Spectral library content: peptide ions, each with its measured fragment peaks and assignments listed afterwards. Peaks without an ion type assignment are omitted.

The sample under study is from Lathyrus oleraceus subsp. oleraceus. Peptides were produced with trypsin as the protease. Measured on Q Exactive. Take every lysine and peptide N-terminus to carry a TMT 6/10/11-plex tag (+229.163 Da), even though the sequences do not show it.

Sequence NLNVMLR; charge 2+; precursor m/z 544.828
158.092 = 10 = y1-NH3, 175.119 = 51 = y1, 230.170 = 46 = tag ion,
271.176 = 12 = y2-NH3, 316.218 = 6 = a1, 327.203 = 5 = int LNV,
344.213 = 27 = b1, 402.216 = 5 = y3-NH3, 419.245 = 7 = y3,
429.302 = 7 = a2, 457.297 = 26 = b2, 571.340 = 100 = b3,
632.353 = 6 = y5, 642.413 = 20 = a4, 670.409 = 56 = b4,
745.440 = 9 = y6, 773.455 = 5 = a5, 801.448 = 21 = b5,
1088.642 = 54 = precursor
How sure: high